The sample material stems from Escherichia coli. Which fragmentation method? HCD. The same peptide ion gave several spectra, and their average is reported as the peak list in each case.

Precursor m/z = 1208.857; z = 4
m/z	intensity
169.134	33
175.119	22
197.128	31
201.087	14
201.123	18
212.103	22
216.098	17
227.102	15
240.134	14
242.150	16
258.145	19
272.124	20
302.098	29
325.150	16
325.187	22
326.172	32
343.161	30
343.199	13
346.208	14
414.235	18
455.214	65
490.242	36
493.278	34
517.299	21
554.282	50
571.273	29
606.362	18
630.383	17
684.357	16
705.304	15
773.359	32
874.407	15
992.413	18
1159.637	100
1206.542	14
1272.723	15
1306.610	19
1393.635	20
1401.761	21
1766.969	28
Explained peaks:
- y3 +AQK, 346.208
- y4 +F, 493.278
- y5 +I, 606.362
- y10, 1159.637
- y11 +I, 1272.723
- y12 +E, 1401.761
- b2 +IS, 201.123
- y2-NH3, 258.145
- internal PVE, 326.172
- internal GDLG, 343.161
- internal PVEE, 455.214
- internal PVEEV, 554.282
Top candidate: ISKIEN[Deamidated]QEGLN[Deamidated]N[Deamidated]FDEILEASDGIMVARGDLGVEIPVEEVIFAQK
Reliability: 60%
Alternatives: another sequence or form (40%)